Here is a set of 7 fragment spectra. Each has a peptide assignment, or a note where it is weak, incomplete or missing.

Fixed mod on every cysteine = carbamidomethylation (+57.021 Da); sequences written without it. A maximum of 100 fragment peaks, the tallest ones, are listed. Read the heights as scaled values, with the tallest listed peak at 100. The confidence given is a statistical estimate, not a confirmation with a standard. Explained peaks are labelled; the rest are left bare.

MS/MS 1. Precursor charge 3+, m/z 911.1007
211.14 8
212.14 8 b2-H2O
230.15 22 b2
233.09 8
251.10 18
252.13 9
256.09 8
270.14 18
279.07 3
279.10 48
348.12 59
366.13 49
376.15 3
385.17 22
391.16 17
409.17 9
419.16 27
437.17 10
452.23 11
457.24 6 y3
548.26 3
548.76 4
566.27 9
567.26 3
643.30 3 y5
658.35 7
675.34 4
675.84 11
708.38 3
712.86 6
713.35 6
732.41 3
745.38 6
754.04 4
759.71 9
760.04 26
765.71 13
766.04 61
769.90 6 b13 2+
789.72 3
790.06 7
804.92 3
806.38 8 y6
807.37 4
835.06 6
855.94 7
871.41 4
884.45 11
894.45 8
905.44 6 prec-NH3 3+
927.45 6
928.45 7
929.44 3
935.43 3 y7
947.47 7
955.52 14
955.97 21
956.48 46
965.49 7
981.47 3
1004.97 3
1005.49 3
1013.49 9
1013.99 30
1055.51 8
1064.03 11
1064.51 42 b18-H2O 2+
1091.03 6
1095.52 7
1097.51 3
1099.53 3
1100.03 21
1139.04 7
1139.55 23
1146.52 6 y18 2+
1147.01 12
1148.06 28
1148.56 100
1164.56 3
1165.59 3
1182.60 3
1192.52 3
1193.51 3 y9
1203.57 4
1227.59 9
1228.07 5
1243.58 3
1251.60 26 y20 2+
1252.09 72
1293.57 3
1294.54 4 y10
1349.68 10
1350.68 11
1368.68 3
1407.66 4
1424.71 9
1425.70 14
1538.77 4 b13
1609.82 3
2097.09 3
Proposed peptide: TKPIWTRNPDDITQ(deam)EEYGEFYK
Probability: 35%
Competing matches: other, probability 65%

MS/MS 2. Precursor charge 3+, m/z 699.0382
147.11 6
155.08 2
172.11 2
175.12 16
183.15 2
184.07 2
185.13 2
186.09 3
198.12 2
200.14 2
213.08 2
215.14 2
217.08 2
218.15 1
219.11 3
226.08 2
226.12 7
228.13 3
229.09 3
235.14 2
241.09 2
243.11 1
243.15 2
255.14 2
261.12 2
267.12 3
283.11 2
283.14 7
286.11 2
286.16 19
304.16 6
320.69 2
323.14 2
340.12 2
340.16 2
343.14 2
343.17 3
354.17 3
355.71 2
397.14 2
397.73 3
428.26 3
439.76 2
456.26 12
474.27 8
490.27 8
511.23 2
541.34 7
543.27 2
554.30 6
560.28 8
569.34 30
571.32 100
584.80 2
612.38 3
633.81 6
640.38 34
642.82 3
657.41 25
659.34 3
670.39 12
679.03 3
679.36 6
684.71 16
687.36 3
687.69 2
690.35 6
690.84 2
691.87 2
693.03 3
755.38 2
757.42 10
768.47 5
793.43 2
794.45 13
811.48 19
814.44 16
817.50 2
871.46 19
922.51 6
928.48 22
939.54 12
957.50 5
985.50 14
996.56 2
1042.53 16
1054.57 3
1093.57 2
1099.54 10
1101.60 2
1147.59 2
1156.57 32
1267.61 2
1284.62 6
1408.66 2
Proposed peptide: no confident match

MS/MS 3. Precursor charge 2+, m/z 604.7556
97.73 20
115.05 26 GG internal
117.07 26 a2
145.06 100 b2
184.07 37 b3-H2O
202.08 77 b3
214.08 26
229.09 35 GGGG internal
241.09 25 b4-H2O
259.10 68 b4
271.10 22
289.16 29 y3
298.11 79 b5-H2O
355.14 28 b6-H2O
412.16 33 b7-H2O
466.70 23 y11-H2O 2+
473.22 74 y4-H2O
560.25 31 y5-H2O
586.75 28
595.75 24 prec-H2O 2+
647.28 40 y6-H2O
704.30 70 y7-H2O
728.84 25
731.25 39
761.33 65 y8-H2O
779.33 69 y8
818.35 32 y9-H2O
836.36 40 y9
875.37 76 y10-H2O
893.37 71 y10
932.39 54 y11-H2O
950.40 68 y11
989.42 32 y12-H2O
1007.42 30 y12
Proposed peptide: SGGGGGGGGSSW(ox)GGR
Probability: 70%
Competing matches: other, probability 30%

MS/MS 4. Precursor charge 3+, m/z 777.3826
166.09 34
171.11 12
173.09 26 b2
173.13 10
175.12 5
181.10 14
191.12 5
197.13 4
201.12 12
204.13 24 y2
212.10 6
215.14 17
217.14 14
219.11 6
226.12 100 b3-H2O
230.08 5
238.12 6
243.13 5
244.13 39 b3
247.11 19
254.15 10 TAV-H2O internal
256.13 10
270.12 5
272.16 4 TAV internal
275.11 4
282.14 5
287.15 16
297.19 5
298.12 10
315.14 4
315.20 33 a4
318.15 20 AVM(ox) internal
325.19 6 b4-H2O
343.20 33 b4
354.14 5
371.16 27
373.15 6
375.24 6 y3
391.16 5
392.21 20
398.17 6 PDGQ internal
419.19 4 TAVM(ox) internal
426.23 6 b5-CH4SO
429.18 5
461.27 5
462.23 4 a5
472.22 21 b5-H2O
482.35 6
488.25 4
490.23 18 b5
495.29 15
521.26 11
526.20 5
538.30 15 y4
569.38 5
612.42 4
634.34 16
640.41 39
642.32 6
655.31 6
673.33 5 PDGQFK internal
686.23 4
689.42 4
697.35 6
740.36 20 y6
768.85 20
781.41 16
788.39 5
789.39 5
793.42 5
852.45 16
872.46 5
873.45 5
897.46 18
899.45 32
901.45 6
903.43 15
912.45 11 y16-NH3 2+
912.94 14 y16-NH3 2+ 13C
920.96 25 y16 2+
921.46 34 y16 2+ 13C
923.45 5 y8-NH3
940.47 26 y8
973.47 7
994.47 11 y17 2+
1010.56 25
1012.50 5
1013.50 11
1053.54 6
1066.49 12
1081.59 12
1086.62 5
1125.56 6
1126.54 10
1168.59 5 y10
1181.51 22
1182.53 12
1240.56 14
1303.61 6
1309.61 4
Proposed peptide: ATAVM(ox)PDGQFKDISLSDYK(carb)GK
Probability: 85%
Competing matches: other, probability 15%
Cleavages seen: 10 of 20; From protein: Peroxiredoxin-1 (PRDX1, Q06830); Location: 17-37; Taxon: Homo sapiens; Residues the ladder does not order: A1-T2, P6-K11, D12-I13, S14-L15, S16-D17, G20-K21

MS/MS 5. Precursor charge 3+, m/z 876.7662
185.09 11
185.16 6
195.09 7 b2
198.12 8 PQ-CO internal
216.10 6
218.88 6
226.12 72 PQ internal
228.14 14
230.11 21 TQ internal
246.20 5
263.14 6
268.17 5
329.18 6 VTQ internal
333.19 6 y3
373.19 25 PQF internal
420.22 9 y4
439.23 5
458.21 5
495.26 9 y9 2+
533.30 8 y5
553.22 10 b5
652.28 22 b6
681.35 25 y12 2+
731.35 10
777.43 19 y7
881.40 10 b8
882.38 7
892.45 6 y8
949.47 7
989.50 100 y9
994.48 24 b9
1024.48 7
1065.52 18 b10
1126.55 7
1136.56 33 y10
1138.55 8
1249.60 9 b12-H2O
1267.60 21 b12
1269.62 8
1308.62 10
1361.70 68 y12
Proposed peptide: GHN(deam)GWVTQIATTPQFPDMILSASR
Probability: 95%
Competing matches: none found
Cleavages seen: 14 of 23; From protein: Small ribosomal subunit protein RACK1 (RACK1, P63244); Location: 13-36; Taxon: Homo sapiens; Residues the ladder does not order: G1-H2, N3-W5, T7-Q8, P13-Q14, M18-I19, A22-R24

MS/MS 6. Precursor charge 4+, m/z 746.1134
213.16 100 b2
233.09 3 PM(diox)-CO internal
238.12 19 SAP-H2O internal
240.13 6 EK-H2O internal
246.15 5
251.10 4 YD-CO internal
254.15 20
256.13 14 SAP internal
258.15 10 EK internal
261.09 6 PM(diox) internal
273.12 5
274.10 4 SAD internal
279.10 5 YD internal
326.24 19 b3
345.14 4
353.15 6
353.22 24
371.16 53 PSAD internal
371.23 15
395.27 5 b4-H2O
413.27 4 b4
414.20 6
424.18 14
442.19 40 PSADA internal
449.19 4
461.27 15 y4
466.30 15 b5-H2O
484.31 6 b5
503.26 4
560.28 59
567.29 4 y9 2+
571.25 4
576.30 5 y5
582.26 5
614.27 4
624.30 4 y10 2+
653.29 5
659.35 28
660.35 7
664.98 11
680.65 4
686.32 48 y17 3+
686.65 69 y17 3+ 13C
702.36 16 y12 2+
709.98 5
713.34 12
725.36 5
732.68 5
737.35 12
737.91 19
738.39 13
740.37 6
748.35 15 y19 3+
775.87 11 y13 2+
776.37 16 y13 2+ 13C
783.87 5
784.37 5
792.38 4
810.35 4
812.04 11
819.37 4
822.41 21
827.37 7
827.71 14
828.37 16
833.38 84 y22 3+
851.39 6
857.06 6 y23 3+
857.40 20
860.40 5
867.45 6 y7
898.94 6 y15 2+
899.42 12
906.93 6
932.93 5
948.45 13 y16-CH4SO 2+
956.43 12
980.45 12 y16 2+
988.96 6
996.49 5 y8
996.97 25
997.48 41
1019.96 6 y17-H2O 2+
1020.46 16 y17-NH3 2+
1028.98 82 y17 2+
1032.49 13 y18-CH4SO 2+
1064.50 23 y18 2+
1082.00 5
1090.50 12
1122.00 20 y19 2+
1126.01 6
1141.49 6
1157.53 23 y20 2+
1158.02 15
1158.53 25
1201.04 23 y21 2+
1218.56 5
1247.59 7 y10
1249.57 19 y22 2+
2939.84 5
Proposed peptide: VIISAPSADAPM(diox)FVM(ox)GVNHEKYDNSLK
Probability: 90%
Competing matches: none found
Cleavages seen: 19 of 26; From protein: Glyceraldehyde-3-phosphate dehydrogenase (GAPDH, P04406); Location: 119-145; Taxon: Homo sapiens; Residues the ladder does not order: V1-I2, F13-V14, G16-V17, K21-Y22, N24-K27

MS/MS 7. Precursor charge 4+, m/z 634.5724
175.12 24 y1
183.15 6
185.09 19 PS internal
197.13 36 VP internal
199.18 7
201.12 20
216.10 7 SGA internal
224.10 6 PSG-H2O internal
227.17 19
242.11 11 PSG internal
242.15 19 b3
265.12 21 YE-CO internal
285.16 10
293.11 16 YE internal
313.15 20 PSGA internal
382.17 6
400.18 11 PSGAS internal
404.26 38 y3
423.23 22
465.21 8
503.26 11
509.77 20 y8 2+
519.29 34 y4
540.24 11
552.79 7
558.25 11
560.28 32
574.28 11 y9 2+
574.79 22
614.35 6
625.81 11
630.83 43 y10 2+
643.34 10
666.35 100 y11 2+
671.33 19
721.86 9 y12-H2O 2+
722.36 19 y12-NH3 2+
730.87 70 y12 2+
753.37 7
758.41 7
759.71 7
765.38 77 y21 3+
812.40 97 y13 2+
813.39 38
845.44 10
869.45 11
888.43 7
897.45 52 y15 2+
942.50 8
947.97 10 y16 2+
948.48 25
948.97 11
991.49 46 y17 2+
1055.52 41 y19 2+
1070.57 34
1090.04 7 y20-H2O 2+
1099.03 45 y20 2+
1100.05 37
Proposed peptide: AAVPSGASTGIYEALELRDN(deam)DKTR
Probability: 95%
Competing matches: none found
Cleavages seen: 15 of 23; From protein: Alpha-enolase (ENO1, P06733); Location: 33-56; Taxon: Homo sapiens; Residues the ladder does not order: A1-V3, G6-A7, G10-I11, L17-N20, K22-T23

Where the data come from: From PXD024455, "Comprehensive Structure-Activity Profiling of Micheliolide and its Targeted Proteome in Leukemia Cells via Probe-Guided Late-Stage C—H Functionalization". The biological material was derived from Homo sapiens. The sample: strain: M9-ENL1; material: cell lysate; extract: neutravidin pull-down with biotinylated micheliolide probe. The proteins were cleaved with trypsin. Instrument: Q Exactive Plus, HCD.